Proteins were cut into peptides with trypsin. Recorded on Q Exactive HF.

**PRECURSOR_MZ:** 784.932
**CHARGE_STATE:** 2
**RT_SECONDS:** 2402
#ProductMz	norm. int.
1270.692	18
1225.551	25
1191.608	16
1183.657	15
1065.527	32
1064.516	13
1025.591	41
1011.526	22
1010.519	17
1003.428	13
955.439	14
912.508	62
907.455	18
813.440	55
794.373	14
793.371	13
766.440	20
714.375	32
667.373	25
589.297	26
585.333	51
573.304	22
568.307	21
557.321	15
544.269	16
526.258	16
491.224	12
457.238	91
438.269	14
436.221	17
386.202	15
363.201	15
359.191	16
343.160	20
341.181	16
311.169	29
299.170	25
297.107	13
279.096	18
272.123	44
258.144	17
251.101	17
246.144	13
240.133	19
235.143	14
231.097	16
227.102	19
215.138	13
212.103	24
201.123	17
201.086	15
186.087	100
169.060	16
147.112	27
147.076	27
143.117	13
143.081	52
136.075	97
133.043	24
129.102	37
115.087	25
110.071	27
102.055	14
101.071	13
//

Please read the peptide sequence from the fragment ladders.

The uncharged mass of the precursor at m/z 784.932 (2+) is 1567.849 Da.

Here is the y series, read from the C-terminus and starting from water plus a proton (19.018):
y1 147.076: +128.058 = Q
y2 246.144: +99.068 = V
y4 457.238: +211.094 = a gap, perhaps N + P
y5 585.333: +128.095 = K
y6 714.375: +129.042 = E
y7 813.440: +99.065 = V
y8 912.508: +99.068 = V
y9 1025.591: +113.083 = L/I
y11 1183.657: +158.066 = a gap, perhaps A + S, or G + T
y12 1270.692: +87.035 = S
Step from the last y ion to MH+: 298.16 = a stretch of undetermined residues

b series, N-terminal end first, starting from the mass of a proton (1.007):
b2 186.087: +185.080 = a gap, perhaps A + N, or G + Q
b3 299.170: +113.083 = L/I
b4 386.202: +87.032 = S
b6 544.269: +158.067 = a gap, perhaps A + S, or G + T

What the steps support is [gap 185.080]LS[gap 158.067]LVVEK[gap 211.094]VQ; they leave the rest open. L = Leu or Ile.

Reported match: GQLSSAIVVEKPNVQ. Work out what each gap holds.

The gap of 185.080 is GQ, calculated 185.080.
The gap of 158.067 is SA, calculated 158.069.
The gap of 211.094 is PN, calculated 211.096.
Whole peptide: calculated 1567.857 Da, measured 1567.849.

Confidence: 99%
Ions assigned: 186.087 -> b2; 457.238 -> y4; 912.508 -> y8; 813.440 -> y7; 585.333 -> y5; 1025.591 -> y9; 714.375 -> y6; 311.169 -> internal PNV; 147.076 -> y1; 299.170 -> b3; 568.307 -> y5-NH3; 343.160 -> y3-NH3; 1270.692 -> y12; 169.060 -> b2-NH3; 359.191 -> internal LSSA; 544.269 -> b6; 526.258 -> b6-H2O; 386.202 -> b4; 1183.657 -> y11; 102.055 -> imm E; 101.071 -> imm Q; 246.144 -> y2